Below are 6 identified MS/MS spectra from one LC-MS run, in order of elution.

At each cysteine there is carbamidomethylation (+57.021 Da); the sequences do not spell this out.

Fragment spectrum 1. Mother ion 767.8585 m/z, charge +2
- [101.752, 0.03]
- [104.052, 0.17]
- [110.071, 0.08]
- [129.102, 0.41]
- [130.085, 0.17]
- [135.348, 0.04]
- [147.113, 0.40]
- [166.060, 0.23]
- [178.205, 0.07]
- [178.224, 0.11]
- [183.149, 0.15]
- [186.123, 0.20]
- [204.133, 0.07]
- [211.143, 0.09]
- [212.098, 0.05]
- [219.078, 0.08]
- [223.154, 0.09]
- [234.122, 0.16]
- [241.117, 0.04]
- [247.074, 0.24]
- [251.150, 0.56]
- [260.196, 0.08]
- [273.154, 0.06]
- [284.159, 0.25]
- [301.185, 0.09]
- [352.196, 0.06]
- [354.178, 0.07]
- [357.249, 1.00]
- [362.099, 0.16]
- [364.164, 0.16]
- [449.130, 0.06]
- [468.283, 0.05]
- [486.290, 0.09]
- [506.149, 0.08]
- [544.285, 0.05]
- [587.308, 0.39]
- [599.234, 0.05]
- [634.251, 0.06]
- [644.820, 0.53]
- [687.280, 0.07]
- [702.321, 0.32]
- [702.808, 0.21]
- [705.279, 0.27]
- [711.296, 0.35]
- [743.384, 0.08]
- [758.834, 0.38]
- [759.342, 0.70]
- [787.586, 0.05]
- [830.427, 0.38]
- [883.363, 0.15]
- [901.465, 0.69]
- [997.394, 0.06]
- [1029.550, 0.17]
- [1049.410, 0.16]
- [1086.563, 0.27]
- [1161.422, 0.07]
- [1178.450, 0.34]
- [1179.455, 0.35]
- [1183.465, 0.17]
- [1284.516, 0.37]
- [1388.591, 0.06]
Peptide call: MDDSGKASQEEPLK
Estimated confidence: 0.99
Fragment annotation: 104.052 = M immonium; 129.102 = y1-H2O; 130.085 = y1-NH3; 147.113 = y1; 183.149 = internal-PL-CO; 186.123 = internal-GK; 211.143 = internal-PL; 219.078 = a2; 247.074 = b2; 260.196 = y2; 273.154 = internal-SGK; 357.249 = y3; 362.099 = b3; 449.130 = b4; 468.283 = y4-H2O; 486.290 = y4; 506.149 = b5; 587.308 = y11++; 634.251 = b6; 644.820 = y12++; 687.280 = b7-H2O; 702.321 = y13++; 705.279 = b7; 743.384 = y6; 758.834 = parent-H2O++; 759.342 = parent-NH3++; 830.427 = y7; 901.465 = y8; 1029.550 = y9; 1049.410 = b10; 1086.563 = y10; 1161.422 = b11-NH3; 1178.450 = b11; 1179.455 = b11 M+1; 1388.591 = b13

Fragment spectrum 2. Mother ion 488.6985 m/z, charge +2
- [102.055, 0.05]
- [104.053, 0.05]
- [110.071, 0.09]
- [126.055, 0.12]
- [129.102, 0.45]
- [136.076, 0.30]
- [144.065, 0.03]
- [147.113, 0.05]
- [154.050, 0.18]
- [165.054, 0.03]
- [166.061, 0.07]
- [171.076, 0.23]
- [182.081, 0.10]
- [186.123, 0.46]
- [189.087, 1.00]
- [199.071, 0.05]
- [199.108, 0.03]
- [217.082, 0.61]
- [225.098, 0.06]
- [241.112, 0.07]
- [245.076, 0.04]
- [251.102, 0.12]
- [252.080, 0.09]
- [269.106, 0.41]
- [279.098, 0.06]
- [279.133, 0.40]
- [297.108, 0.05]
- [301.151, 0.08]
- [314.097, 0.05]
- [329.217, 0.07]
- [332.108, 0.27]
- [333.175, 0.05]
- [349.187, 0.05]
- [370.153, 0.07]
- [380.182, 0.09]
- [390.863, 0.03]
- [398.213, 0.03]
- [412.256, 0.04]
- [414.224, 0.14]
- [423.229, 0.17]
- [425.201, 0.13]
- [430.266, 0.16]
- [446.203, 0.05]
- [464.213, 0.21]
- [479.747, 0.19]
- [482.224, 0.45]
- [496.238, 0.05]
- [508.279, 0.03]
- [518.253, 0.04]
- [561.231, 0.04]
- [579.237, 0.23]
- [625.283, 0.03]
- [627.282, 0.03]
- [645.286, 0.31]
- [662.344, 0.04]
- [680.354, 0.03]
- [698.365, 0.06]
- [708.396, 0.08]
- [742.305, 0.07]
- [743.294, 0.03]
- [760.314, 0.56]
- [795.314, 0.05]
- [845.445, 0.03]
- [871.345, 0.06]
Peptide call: SEDYGKDY
Estimated confidence: 0.99
Fragment annotation: 102.055 = E immonium; 136.076 = Y immonium; 182.081 = y1; 186.123 = internal-GK; 189.087 = a2; 199.071 = b2-H2O; 217.082 = b2; 245.076 = internal-ED; 279.098 = y2-H2O; 297.108 = y2; 301.151 = internal-GKD; 314.097 = b3-H2O; 332.108 = b3; 349.187 = internal-YGK; 425.201 = y3; 464.213 = y4-H2O; 482.224 = y4; 627.282 = y5-H2O; 645.286 = y5; 742.305 = y6-H2O; 743.294 = y6-NH3; 760.314 = y6; 795.314 = b7; 871.345 = y7-H2O

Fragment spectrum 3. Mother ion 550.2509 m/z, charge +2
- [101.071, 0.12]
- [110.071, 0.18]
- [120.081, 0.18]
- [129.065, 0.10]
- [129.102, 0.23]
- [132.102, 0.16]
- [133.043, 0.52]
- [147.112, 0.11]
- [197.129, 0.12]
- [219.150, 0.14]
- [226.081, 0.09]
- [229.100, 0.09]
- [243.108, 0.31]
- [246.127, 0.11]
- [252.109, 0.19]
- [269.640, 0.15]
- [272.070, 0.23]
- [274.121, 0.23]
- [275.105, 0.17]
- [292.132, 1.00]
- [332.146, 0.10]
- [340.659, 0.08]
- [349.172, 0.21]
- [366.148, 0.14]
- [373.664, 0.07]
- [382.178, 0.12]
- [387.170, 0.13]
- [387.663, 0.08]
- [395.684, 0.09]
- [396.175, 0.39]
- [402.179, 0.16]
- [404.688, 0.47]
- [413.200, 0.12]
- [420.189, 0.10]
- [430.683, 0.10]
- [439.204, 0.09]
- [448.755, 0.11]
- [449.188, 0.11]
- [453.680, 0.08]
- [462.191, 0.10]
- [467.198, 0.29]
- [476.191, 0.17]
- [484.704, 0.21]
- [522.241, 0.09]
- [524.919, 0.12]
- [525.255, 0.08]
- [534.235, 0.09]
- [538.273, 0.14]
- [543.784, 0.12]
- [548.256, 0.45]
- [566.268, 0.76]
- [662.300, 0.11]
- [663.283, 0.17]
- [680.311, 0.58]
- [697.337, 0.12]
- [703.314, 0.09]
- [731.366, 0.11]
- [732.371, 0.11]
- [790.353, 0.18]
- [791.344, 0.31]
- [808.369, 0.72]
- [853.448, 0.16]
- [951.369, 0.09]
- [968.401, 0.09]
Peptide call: GGHNTVNQCL
Estimated confidence: 0.99
Fragment annotation: 101.071 = Q immonium; 110.071 = H immonium; 132.102 = y1; 133.043 = C(cam) immonium; 243.108 = internal-NQ; 252.109 = b3; 274.121 = y2-H2O; 292.132 = y2; 332.146 = b7-NH3++; 340.659 = b7++; 366.148 = b4; 395.684 = b8-H2O++; 396.175 = b8-NH3++; 402.179 = y3-H2O; 404.688 = b8++; 420.189 = y3; 439.204 = a5; 449.188 = b5-H2O; 467.198 = b5; 476.191 = b9-NH3++; 484.704 = b9++; 534.235 = y4; 538.273 = a6; 548.256 = b6-H2O; 566.268 = b6; 662.300 = b7-H2O; 663.283 = b7-NH3; 680.311 = b7; 790.353 = b8-H2O; 791.344 = b8-NH3; 808.369 = b8; 951.369 = b9-NH3; 968.401 = b9

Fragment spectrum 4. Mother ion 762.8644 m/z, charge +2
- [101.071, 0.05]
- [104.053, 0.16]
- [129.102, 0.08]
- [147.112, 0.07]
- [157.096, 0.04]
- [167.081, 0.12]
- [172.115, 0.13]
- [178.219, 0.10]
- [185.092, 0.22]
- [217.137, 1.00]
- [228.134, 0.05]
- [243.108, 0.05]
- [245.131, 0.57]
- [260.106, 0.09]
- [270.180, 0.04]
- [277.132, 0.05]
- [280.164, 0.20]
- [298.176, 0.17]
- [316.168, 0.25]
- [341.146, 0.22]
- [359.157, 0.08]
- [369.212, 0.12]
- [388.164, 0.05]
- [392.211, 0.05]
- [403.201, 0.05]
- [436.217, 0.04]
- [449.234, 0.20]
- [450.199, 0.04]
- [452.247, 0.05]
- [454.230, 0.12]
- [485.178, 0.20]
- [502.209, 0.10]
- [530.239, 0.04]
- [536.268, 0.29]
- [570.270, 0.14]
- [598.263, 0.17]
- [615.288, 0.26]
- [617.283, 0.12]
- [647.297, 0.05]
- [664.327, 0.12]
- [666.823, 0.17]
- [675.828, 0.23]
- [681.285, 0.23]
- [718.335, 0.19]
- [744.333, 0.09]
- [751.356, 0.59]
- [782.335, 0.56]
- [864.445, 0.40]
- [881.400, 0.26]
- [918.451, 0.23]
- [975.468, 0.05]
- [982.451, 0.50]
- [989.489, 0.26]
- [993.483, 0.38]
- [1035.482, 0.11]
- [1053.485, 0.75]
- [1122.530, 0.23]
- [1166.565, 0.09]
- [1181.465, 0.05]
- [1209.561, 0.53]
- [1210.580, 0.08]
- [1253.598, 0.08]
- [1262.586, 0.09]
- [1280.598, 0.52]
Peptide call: MLASEELSQSGGSTK
Estimated confidence: 0.99
Fragment annotation: 101.071 = Q immonium; 104.053 = M immonium; 129.102 = y1-H2O; 147.112 = y1; 217.137 = a2; 245.131 = b2; 316.168 = b3; 392.211 = y4; 403.201 = b4; 449.234 = y5; 536.268 = y6; 647.297 = y7-NH3; 664.327 = y7; 751.356 = y8; 864.445 = y9; 975.468 = y10-H2O; 993.483 = y10; 1122.530 = y11; 1209.561 = y12; 1210.580 = y12 M+1; 1262.586 = y13-H2O; 1280.598 = y13

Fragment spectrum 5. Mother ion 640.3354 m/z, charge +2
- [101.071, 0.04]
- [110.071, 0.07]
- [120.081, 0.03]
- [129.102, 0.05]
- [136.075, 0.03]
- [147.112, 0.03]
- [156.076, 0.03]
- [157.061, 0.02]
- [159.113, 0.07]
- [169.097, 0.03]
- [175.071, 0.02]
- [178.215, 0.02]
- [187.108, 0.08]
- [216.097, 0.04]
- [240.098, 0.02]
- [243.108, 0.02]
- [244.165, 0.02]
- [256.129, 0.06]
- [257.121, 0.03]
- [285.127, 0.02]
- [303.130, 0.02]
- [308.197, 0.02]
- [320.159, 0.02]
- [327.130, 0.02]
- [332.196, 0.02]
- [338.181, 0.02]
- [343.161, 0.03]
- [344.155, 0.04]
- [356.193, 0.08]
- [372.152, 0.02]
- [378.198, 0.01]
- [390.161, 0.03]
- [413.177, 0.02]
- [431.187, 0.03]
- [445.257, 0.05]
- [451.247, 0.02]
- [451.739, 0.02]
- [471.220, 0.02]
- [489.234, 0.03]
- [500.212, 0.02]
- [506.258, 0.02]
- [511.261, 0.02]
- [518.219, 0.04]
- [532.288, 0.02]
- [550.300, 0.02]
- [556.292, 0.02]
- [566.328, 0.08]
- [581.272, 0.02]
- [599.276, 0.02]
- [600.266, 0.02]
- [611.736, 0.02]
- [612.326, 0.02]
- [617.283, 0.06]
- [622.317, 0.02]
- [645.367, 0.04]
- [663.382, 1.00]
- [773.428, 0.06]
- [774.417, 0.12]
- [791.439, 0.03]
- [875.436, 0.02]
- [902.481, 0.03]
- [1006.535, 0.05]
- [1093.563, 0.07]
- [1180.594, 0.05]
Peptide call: VSSSQQPPLHSL
Estimated confidence: 0.99
Fragment annotation: 101.071 = Q immonium; 110.071 = H immonium; 157.061 = internal-SS-H2O; 159.113 = a2; 169.097 = b2-H2O; 175.071 = internal-SS; 187.108 = b2; 216.097 = internal-SQ; 256.129 = b3-H2O; 257.121 = internal-QQ; 303.130 = internal-SSQ; 308.197 = internal-PPL; 332.196 = y6++; 338.181 = y3-H2O; 343.161 = b4-H2O; 344.155 = internal-SQQ; 356.193 = y3; 390.161 = internal-SSSQ; 431.187 = internal-SSQQ; 445.257 = internal-PPLH; 451.247 = y8-H2O++; 451.739 = y8-NH3++; 471.220 = b5-H2O; 489.234 = b5; 532.288 = internal-PPLHS; 566.328 = y5; 599.276 = b6-H2O; 600.266 = b6-NH3; 617.283 = b6; 645.367 = y6-H2O; 663.382 = y6; 773.428 = y7-H2O; 774.417 = y7-NH3; 791.439 = y7; 902.481 = y8-NH3; 1006.535 = y9; 1093.563 = y10; 1180.594 = y11

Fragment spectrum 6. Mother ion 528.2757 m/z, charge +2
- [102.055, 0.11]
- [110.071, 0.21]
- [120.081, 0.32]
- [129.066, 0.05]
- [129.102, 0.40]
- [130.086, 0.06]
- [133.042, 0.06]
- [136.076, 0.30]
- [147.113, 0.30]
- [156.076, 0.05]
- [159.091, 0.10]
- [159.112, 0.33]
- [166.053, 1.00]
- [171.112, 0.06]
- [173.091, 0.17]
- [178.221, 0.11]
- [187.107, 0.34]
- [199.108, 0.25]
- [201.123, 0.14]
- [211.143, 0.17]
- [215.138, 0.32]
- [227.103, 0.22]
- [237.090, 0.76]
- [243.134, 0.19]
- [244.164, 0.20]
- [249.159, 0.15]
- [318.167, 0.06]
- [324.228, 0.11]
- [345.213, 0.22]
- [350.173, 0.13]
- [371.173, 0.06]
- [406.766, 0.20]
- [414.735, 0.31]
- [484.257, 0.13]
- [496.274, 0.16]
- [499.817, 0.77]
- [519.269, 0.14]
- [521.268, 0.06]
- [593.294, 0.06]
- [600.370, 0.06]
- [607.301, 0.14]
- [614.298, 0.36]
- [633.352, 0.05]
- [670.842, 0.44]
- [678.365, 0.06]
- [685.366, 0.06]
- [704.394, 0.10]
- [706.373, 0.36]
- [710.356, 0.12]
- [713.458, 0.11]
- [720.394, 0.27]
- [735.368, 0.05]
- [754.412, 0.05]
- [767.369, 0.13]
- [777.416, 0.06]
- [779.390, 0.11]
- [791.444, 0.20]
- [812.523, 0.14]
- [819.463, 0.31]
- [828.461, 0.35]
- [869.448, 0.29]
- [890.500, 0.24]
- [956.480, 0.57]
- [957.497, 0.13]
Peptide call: VSDKYLLAM(+15.99)
Estimated confidence: 0.99
Fragment annotation: 102.055 = y1-CH4SO; 136.076 = Y immonium; 159.112 = a2; 166.053 = y1; 173.091 = y2-CH4SO; 187.107 = b2; 237.090 = y2; 350.173 = y3; 496.274 = parent-CH4SO++; 519.269 = parent-H2O++; 593.294 = b5; 706.373 = b6; 754.412 = y6; 819.463 = b7; 869.448 = y7; 890.500 = b8; 956.480 = y8; 957.497 = y8 M+1

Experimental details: Synthetic tryptic peptide pools, 1 h LC gradient, Orbitrap Fusion Lumos, DDA with HCD, ion trap CID, ETD fragmentation methods. The experiment used HCD for fragmentation. The peptides are synthetic standards.